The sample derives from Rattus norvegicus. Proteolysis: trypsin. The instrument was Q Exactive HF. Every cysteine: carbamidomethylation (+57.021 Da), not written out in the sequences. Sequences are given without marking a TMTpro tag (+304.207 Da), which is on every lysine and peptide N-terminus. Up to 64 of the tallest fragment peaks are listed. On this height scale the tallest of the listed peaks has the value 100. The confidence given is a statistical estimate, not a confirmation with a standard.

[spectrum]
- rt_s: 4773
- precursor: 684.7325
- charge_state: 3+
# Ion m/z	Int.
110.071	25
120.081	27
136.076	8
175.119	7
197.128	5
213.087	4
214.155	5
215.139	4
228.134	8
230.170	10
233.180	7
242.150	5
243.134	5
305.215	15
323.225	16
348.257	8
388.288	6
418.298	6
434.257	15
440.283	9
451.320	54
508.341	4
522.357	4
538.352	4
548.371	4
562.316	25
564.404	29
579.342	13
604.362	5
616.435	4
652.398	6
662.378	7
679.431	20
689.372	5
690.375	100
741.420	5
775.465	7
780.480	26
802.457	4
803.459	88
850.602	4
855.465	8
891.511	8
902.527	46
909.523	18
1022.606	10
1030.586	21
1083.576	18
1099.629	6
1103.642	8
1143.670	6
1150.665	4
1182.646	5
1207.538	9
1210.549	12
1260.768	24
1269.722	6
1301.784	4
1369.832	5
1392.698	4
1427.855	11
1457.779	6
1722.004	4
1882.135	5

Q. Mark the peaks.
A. 451.320 y1+ +K, 564.404 y2+ +L, 679.431 y3+ +D, 780.480 y4+ +T, 909.523 y5+ +E, 1022.606 y6+ +L, 1150.665 y7+ +Q, 434.257 b1+ +E, 562.316 b2+ +Q, 690.375 b3+ +Q, 803.459 b4+ +L, 902.527 b5+ +V, 1030.586 b6+ +Q, 1143.670 b7+ +L, 891.511 y5-H2O+, 662.378 a3+, 775.465 a4+, 214.155 QL-CO internal, 215.139 LE-CO internal, 228.134 VQ internal, 242.150 QL internal, 243.134 LE internal, 305.215 intact tag

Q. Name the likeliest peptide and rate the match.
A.
* EQQLVQLETDLK | 99%

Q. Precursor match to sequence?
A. We calculate m/z 684.7326, so the error is -0.1 ppm.

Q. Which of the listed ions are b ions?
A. b1, b2, b3, b4, b5, b6 and b7.

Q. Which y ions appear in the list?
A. y1, y2, y3, y4, y5, y6 and y7.